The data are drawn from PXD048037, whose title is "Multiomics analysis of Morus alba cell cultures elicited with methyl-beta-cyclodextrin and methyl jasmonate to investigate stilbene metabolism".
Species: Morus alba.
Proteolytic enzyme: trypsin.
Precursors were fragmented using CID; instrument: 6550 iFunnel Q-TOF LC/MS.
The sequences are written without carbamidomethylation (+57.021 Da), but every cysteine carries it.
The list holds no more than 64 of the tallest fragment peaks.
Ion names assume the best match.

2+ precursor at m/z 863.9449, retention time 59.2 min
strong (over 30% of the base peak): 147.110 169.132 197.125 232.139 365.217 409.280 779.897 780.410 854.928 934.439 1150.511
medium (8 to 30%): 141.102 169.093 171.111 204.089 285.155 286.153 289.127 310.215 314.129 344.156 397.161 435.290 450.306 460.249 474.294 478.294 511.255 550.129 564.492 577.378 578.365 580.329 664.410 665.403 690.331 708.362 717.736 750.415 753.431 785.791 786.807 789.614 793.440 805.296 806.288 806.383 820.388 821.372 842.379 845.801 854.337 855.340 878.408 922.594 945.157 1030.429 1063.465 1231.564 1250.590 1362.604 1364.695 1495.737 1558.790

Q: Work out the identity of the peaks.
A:
232.139: y2 +GR
460.249: y4 +DI
806.383: y7 +NTM
934.439: y9 +GA
1063.465: y10 +E
1150.511: y11 +S
1558.790: y15
779.897: y15++
365.217: b4
478.294: b5 +L
577.378: b6 +V
664.410: b7 +S
793.440: b8 +E
1495.737: b15
1231.564: y12-H2O
1250.590: b13-NH3
141.102: a2
450.306: a5
854.928: parent-H2O++
344.156: int GANT
409.280: int PVLV

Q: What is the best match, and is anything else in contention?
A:
- PAPVLVSEGANTMDIGR 99%

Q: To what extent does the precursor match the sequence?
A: The calculated m/z comes out at 863.9433, for an error of +1.9 ppm.

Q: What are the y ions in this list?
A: y2, y4, y7, y9, y10, y11 and y15.

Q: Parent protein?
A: 2-hydroxyacyl-CoA lyase (L484_027106, W9S901, Morus notabilis), residues 397 to 413.